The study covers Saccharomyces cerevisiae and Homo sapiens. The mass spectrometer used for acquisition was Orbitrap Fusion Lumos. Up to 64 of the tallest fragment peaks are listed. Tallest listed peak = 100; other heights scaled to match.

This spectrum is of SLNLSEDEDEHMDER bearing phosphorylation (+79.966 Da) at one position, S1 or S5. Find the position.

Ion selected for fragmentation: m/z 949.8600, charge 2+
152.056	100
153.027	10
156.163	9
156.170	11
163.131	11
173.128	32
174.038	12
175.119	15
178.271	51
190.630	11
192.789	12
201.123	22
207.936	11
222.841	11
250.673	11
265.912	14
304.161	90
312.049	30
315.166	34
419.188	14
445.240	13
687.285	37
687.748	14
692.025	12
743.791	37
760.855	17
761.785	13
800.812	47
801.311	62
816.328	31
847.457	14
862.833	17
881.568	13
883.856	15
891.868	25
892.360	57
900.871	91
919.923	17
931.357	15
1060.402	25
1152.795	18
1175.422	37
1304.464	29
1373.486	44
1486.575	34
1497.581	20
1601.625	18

A fit to b(2) at 201.123 and b(3) at 315.166 is obtained with S5 and not with S1. Modification site S5, peptide SLNLS[+79.9663]EDEDEHMDER.

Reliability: secure, 99%
Assigned peaks:
* 175.119 = y(1)
* 304.161 = y(2)
* 419.188 = y(3)
* 687.285 = y(5)
* 816.328 = y(6)
* 931.357 = y(7)
* 1060.402 = y(8)
* 1175.422 = y(9)
* 1304.464 = y(10)
* 201.123 = b(2)
* 315.166 = b(3)
* 1373.486 = y(11)-H3PO4
* 1486.575 = y(12)-H3PO4
* 743.791 = y(12)-H3PO4^2
* 800.812 = y(13)-H3PO4^2
* 1497.581 = b(13)-H3PO4
* 173.128 = a(2)
* 900.871 = prec-H3PO4^2
* 801.311 = y(13)-H3PO4^2+i